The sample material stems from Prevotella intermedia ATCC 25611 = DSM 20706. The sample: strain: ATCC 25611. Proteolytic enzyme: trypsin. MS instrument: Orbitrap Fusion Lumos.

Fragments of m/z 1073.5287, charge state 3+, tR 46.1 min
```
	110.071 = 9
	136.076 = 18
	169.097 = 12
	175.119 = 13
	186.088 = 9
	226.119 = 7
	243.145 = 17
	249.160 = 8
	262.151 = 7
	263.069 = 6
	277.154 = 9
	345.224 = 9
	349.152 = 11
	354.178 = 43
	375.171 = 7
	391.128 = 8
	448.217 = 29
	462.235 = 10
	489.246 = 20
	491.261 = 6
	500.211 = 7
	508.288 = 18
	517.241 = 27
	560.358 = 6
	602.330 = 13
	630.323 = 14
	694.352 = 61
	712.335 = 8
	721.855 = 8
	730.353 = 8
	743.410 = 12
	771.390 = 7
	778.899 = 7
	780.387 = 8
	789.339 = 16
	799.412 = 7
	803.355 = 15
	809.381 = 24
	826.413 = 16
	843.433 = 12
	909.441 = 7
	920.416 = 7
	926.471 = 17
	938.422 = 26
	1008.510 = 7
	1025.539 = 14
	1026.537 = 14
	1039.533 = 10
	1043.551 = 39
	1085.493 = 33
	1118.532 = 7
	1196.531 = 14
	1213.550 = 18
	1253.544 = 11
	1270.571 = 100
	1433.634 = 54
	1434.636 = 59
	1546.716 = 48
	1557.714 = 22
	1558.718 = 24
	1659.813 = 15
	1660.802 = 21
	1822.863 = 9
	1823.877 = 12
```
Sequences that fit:
  (cam)-GTKNGNTITVPAGQYILYGQFEDGEYGIR (possible)
  GTK(cam)NGNTITVPAGQYILYGQFEDGEYGIR (unlikely)
The doubt is over which residue is modified.
Precursor neutral mass: 3217.564 Da
Fragment assignments under the best match:
```
	110.071 = 9 <?>
	136.076 = 18 <Imm-Y>
	169.097 = 12 <int PA>
	175.119 = 13 <y(1)+>
	186.088 = 9 <int GQ>
	226.119 = 7 <int PAG>
	243.145 = 17 <int KN>
	249.160 = 8 <int YI-CO>
	262.151 = 7 <?>
	263.069 = 6 <?>
	277.154 = 9 <int YI>
	345.224 = 9 <y(3)+>
	349.152 = 11 <int GQY>
	354.178 = 43 <int PAGQ>
	375.171 = 7 <?>
	391.128 = 8 <?>
	448.217 = 29 <?>
	462.235 = 10 <int GQYI>
	489.246 = 20 <?>
	491.261 = 6 <y(4)-NH3+>
	500.211 = 7 <?>
	508.288 = 18 <y(4)+>
	517.241 = 27 <int PAGQY>
	560.358 = 6 <?>
	602.330 = 13 <?>
	630.323 = 14 <int PAGQYI>
	694.352 = 61 <y(6)+>
	712.335 = 8 <b(7)-H2O+>
	721.855 = 8 <?>
	730.353 = 8 <b(7)+>
	743.410 = 12 <?>
	771.390 = 7 <b(15)-H2O++>
	778.899 = 7 <?>
	780.387 = 8 <?>
	789.339 = 16 <?>
	799.412 = 7 <?>
	803.355 = 15 <?>
	809.381 = 24 <y(7)+>
	826.413 = 16 <b(8)-NH3+>
	843.433 = 12 <b(8)+>
	909.441 = 7 <?>
	920.416 = 7 <y(8)-H2O+>
	926.471 = 17 <b(9)-H2O+>
	938.422 = 26 <y(8)+>
	1008.510 = 7 <?>
	1025.539 = 14 <b(10)-H2O+>
	1026.537 = 14 <b(10)-H2O+ isotope>
	1039.533 = 10 <?>
	1043.551 = 39 <b(10)+>
	1085.493 = 33 <y(9)+>
	1118.532 = 7 <?>
	1196.531 = 14 <y(10)-NH3+>
	1213.550 = 18 <y(10)+>
	1253.544 = 11 <y(11)-NH3+>
	1270.571 = 100 <y(11)+>
	1433.634 = 54 <y(12)+>
	1434.636 = 59 <y(12)+ isotope>
	1546.716 = 48 <y(13)+>
	1557.714 = 22 <?>
	1558.718 = 24 <?>
	1659.813 = 15 <y(14)+>
	1660.802 = 21 <y(14)+ isotope>
	1822.863 = 9 <y(15)+>
	1823.877 = 12 <y(15)+ isotope>
```